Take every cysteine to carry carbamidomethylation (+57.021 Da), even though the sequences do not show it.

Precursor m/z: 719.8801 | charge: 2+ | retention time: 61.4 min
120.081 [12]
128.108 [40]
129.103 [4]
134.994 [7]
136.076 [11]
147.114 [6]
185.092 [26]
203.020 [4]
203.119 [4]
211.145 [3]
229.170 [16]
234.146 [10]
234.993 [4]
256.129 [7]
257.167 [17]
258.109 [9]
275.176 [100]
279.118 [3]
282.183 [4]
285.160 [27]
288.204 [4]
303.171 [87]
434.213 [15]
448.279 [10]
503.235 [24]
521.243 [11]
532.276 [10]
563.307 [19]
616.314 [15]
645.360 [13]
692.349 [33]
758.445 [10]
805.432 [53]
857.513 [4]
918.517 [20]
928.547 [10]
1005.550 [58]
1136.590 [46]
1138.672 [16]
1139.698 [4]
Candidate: [Acetyl]-LFMSLLEDTLSK [99%]
Chemical formula: C65H107N13O21S | Precursor error: +2.2 ppm | Cleavages seen: 9 of 11 | Protein's organism: Homo sapiens
Identified fragments: 120.081: Imm-F; 128.108: a1; 129.103: y1-H2O; 147.114: y1; 234.146: y2; 275.176: a2; 279.118: FM internal; 285.160: b2-H2O; 303.171: b2; 434.213: b3; 448.279: y4; 503.235: b4-H2O; 521.243: b4; 563.307: y5; 616.314: b5-H2O; 692.349: y6; 805.432: y7; 918.517: y8; 1005.550: y9; 1136.590: y10

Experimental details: Biological source: Homo sapiens. Proteins were subjected to digestion with trypsin. For these spectra the fragmentation method was HCD.